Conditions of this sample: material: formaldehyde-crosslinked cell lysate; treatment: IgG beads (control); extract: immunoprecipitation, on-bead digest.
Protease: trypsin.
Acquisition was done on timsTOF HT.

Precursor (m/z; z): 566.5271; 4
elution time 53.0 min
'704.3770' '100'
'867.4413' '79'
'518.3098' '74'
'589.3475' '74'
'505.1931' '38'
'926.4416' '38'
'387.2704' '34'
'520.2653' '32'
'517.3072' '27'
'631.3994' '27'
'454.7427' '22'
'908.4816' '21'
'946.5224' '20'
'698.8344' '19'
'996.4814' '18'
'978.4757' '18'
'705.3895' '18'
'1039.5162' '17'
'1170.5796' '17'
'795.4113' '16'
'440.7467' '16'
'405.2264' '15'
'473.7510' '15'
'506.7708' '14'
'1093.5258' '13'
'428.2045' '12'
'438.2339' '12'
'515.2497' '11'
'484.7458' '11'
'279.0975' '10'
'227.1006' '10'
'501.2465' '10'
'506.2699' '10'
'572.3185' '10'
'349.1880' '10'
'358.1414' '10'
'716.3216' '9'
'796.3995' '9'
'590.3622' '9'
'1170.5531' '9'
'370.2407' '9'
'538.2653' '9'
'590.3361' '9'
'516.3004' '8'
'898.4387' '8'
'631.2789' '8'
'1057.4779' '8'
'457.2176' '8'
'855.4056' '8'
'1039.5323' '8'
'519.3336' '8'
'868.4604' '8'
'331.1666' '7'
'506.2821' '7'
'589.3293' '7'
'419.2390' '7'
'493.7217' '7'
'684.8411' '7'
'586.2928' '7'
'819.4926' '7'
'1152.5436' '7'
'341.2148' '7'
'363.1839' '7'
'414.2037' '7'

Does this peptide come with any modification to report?
Negative.

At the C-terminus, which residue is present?
Arginine (R).

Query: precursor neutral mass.
2262.079 Da, obtained as 4 × (m/z − 1.00728).

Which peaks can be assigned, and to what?
387.2704 is y3 | 518.3098 is y4 | 589.3475 is y5 | 704.3770 is y6 | 867.4413 is y7 | 996.4814 is y8 | 1093.5258 is y9 | 908.4816 is b8 | 454.7427 is b8²⁺ | 1039.5162 is b9 | 520.2653 is b9²⁺ | 1170.5531 is b10 | 698.8344 is b12²⁺ | 370.2407 is y3-NH3 | 572.3185 is y5-NH3 | 978.4757 is y8-H2O | 538.2653 is y9-H2O²⁺ | 1152.5436 is b10-H2O | 227.1006 is int(PE) | 279.0975 is int(YD) | 358.1414 is int(MPE) | 505.1931 is int(PEYD)

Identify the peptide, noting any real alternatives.
HTKDELIAMMPEYDAMIVR
P(correct): 0.99

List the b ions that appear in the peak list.
b8, b9, b10 and b12.

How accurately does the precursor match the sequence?
Calculation gives m/z 566.5284, hence an error of -2.4 ppm.